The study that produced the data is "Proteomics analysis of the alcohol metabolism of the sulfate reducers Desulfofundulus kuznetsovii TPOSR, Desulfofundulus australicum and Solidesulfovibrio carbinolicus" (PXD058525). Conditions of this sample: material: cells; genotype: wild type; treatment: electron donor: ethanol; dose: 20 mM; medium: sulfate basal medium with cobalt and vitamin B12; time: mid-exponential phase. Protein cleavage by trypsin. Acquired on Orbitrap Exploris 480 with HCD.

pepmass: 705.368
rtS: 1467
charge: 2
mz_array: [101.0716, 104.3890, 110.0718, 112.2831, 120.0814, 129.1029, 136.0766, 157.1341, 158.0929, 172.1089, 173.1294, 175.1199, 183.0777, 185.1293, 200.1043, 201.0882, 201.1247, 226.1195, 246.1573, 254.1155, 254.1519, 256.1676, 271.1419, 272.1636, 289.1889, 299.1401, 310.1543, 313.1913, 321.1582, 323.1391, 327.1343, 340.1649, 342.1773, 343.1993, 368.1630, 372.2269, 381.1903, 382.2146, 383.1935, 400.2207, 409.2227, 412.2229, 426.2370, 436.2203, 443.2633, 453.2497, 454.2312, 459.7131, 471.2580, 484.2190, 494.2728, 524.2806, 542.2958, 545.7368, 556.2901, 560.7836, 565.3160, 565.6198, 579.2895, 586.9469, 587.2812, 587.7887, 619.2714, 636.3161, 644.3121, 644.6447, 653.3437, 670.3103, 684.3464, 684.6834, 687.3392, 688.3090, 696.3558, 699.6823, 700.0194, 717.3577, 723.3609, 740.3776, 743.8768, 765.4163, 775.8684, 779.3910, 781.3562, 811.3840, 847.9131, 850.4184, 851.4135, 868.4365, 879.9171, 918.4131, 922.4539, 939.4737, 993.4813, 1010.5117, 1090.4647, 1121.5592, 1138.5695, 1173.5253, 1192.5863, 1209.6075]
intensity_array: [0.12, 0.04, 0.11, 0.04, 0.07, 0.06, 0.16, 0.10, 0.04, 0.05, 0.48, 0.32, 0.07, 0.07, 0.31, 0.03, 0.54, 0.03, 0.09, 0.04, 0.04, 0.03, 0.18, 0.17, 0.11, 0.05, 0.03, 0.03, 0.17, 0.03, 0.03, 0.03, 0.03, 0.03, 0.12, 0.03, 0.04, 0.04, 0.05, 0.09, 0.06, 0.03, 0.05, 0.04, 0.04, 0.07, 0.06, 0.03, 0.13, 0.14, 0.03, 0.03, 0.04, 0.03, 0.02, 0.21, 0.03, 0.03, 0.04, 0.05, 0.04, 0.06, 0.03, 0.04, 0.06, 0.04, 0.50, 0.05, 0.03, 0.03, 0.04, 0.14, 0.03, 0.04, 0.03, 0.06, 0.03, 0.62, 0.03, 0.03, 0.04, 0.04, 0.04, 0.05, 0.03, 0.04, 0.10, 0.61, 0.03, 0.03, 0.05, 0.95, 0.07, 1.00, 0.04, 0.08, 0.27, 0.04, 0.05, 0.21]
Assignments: 175.1199 -> y1, 246.1573 -> y2, 409.2227 -> y3, 556.2901 -> y4, 653.3437 -> y5, 740.3776 -> y6, 868.4365 -> y7, 939.4737 -> y8, 1010.5117 -> y9, 1138.5695 -> y10, 1209.6075 -> y11, 201.1247 -> b2, 272.1636 -> b3, 400.2207 -> b4, 471.2580 -> b5, 542.2958 -> b6, 158.0929 -> y1-NH3, 636.3161 -> y5-NH3, 850.4184 -> y7-H2O, 851.4135 -> y7-NH3, 922.4539 -> y8-NH3, 993.4813 -> y9-NH3, 560.7836 -> y10-H2O++, 1192.5863 -> y11-NH3, 254.1519 -> b3-H2O, 382.2146 -> b4-H2O, 383.1935 -> b4-NH3, 453.2497 -> b5-H2O, 454.2312 -> b5-NH3, 524.2806 -> b6-H2O, 173.1294 -> a2, 372.2269 -> a4, 443.2633 -> a5, 696.3558 -> parent-H2O++, 172.1089 -> internal AQ-CO, 200.1043 -> internal AQ, 271.1419 -> internal AQA, 313.1913 -> internal LAQ, 342.1773 -> internal AQAA, 101.0716 -> imm(Q), 120.0814 -> imm(F), 136.0766 -> imm(Y)
Putative peptide: SLAQAAQSPFYAR (confidence 99%)
PTMs: none; Elemental formula: C63H96N18O19; Calculated monoisotopic mass: 1408.7099 Da; Intensity explained: 74%
Further peaks fit a co-eluting peptide: AIATHALSIFGDHSDVM[+15.9949]SAR (3+), giving 185.1293 -> b2, 256.1676 -> b3, 494.2728 -> b5, 565.3160 -> b6, 781.3562 -> y7, 918.4131 -> y8, 1090.4647 -> y10